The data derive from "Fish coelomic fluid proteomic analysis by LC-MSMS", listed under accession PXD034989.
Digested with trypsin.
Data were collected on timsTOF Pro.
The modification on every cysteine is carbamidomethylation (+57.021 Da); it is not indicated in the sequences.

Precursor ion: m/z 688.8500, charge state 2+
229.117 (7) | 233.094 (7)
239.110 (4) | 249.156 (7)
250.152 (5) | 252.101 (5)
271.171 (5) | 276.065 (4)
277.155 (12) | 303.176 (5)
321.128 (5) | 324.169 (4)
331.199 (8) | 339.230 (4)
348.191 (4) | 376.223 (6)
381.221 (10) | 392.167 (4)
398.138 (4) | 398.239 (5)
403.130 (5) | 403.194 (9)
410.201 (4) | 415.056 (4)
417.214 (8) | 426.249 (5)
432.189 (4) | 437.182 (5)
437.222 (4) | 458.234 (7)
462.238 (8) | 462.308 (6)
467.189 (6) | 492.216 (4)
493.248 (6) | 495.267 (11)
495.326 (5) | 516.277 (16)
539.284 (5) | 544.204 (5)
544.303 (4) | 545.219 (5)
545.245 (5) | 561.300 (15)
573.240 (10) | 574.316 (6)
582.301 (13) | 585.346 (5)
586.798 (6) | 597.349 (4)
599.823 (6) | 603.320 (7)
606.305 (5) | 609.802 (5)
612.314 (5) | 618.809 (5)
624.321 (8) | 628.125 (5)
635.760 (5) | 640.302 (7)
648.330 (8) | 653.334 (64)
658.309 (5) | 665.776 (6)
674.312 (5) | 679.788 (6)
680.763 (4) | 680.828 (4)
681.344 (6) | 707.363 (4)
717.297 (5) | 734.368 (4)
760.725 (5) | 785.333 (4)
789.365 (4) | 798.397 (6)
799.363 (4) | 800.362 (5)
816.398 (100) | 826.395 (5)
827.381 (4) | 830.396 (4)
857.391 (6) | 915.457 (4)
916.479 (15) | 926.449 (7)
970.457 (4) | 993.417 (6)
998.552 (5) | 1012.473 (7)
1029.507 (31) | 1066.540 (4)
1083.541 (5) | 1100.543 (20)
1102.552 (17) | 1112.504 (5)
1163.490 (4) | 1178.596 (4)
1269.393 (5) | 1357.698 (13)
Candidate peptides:
- YLANVYASNHPK | 99%
PTMs: none
Order not fixed by the main ion series: Y1-L2, H10-K12
Identified fragments: 249.156 is a2 | 277.155 is b2 | 348.191 is b3 | 381.221 is y3 | 398.239 is LANV internal | 458.234 is y8++ | 462.238 is b4 | 495.267 is y4 | 561.300 is b5 | 582.301 is y5 | 653.334 is y6 | 798.397 is y7-H2O | 799.363 is y7-NH3 | 816.398 is y7 | 915.457 is y8 | 1012.473 is y9-NH3 | 1029.507 is y9 | 1100.543 is y10